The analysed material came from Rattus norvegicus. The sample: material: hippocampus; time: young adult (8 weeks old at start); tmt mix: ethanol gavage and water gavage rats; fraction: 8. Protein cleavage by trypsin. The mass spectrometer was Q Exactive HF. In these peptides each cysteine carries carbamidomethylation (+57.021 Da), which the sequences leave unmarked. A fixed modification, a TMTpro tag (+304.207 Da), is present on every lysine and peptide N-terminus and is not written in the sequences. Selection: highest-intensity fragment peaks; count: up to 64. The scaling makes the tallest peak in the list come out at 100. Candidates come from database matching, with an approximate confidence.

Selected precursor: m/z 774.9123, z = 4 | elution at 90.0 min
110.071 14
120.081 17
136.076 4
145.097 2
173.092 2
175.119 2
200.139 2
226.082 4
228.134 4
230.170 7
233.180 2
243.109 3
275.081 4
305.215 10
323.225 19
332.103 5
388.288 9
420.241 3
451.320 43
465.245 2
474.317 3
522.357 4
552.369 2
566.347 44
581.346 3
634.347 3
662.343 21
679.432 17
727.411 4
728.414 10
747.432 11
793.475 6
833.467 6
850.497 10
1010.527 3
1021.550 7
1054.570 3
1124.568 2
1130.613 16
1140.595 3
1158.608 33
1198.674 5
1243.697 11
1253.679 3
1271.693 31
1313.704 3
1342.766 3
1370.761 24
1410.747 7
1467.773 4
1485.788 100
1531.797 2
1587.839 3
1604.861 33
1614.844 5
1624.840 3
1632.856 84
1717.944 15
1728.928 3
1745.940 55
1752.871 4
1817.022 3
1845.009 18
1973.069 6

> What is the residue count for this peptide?
The peptide has 22 residues.

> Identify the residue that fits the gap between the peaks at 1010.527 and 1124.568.
The two peaks differ by 114.041; this matches asparagine (N), residue mass 114.043.

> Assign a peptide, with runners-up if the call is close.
{"TADQTSLHLVDFLVQNCGNLDK": 0.99}

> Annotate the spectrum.
110.071 -> H immonium | 120.081 -> F immonium | 200.139 -> internal VQ-CO | 228.134 -> internal VQ | 243.109 -> internal QN | 275.081 -> internal NC | 305.215 -> cleaved tag | 332.103 -> internal NCG | 451.320 -> y1 | 465.245 -> internal HLVD | 566.347 -> y2 | 679.432 -> y3 | 793.475 -> y4 | 833.467 -> y5-NH3 | 850.497 -> y5 | 1010.527 -> y6 | 1021.550 -> b7 | 1124.568 -> y7 | 1130.613 -> a8 | 1140.595 -> b8-H2O | 1158.608 -> b8 | 1243.697 -> a9 | 1253.679 -> b9-H2O | 1271.693 -> b9 | 1342.766 -> a10 | 1370.761 -> b10 | 1467.773 -> b11-H2O | 1485.788 -> b11 | 1604.861 -> a12 | 1614.844 -> b12-H2O | 1632.856 -> b12 | 1717.944 -> a13 | 1728.928 -> b13-NH3 | 1745.940 -> b13 | 1817.022 -> a14 | 1845.009 -> b14 | 1973.069 -> b15

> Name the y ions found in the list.
y1, y2, y3, y4, y5, y6 and y7.